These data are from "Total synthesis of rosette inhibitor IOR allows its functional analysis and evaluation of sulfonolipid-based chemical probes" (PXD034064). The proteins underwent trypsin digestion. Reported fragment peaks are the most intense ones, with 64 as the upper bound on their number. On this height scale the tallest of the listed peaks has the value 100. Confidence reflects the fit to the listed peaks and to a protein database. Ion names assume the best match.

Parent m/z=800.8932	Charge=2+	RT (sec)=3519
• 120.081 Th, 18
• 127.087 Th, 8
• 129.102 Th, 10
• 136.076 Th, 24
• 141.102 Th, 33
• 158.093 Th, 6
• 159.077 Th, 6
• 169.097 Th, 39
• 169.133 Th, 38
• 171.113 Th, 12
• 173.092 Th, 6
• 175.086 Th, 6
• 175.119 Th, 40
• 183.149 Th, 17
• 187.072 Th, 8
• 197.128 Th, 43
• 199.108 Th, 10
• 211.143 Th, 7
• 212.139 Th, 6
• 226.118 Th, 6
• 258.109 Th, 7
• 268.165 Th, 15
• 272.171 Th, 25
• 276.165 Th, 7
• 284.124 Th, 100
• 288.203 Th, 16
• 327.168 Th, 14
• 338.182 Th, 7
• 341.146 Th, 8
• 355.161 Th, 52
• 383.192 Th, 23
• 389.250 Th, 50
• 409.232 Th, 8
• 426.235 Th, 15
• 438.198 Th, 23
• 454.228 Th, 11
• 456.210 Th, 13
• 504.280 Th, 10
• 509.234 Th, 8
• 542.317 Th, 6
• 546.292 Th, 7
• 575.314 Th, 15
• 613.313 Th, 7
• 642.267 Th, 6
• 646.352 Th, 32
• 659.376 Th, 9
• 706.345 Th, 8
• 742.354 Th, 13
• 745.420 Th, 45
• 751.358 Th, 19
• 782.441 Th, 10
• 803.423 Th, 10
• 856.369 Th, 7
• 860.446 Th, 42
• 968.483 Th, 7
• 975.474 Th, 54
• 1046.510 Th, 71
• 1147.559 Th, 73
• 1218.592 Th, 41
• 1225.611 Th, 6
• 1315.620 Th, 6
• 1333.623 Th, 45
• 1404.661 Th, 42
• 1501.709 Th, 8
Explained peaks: 175.119 -> y1, 276.165 -> y2, 389.250 -> y3, 504.280 -> y4, 575.314 -> y5, 646.352 -> y6, 745.420 -> y7, 860.446 -> y8, 975.474 -> y9, 1046.510 -> y10, 1147.559 -> y11, 1218.592 -> y12, 1333.623 -> y13, 1404.661 -> y14, 1501.709 -> y15, 751.358 -> y15 2+, 197.128 -> b2, 268.165 -> b3, 383.192 -> b4, 454.228 -> b5, 856.369 -> b9, 158.093 -> y1-NH3, 1315.620 -> y13-H2O, 742.354 -> y15-H2O 2+, 169.133 -> a2, 426.235 -> a5, 141.102 -> internal-PA-CO, 159.077 -> internal-AD-CO, 169.097 -> internal-PA, 171.113 -> internal-VA, 173.092 -> internal-AT, 187.072 -> internal-AD, 258.109 -> internal-ADA, 284.124 -> internal-PAD, 355.161 -> internal-PADA, 456.210 -> internal-PADAT
Leading candidate: VPADATADDVAADLTR, probability 0.99
PTMs: none; Elemental formula: C66H109N19O27; Monoisotopic mass: 1599.7740 Da; Error: -1.4 ppm; Bonds covered: 15 of 15; Organism: Salpingoeca rosetta; Precursor neutral mass: 1599.772 Da